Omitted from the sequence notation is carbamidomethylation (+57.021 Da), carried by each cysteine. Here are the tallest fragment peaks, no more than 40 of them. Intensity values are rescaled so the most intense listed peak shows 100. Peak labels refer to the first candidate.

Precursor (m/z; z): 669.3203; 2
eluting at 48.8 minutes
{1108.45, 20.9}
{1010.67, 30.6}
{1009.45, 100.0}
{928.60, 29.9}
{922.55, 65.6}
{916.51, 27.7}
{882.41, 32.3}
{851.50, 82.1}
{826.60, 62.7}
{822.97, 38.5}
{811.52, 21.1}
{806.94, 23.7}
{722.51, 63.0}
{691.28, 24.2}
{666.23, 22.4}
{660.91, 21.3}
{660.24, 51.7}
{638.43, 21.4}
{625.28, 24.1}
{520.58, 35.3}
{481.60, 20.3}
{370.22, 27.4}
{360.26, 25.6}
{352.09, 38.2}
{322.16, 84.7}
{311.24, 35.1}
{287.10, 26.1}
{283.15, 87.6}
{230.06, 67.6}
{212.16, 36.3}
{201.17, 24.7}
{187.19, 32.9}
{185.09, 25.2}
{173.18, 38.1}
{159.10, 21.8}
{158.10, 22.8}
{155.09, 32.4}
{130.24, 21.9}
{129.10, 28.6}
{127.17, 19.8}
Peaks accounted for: 129.10 -> b2 | 158.10 -> y1-NH3 | 212.16 -> b3-H2O | 230.06 -> b3 | 311.24 -> b4-H2O | 322.16 -> y2 | 660.24 -> parent-H2O++ | 722.51 -> y6 | 851.50 -> y7 | 922.55 -> y8 | 1009.45 -> y9 | 1108.45 -> y10
Best match: AGTVSAEGDLDFR (firm)
Modified residues: none | Theoretical neutral mass: 1336.6259 Da | Backbone bonds with an ion: 7 of 12 | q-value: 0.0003 | Neutral mass: 1336.626 Da | Order not fixed by the main ion series: A1-G2, G8-D11, F12-R13

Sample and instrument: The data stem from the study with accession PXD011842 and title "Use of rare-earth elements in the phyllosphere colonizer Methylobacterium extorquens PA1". Sample origin: Methylorubrum extorquens PA1. Experimental condition: strain: PA1; material: bacterial cells; setting: in planta (Arabidopsis thaliana phyllosphere). The peptides come from proteins digested with trypsin. Fragment spectra were generated by HCD and measured on Orbitrap Fusion. MS2 resolution: low (0.5 m/z tolerance).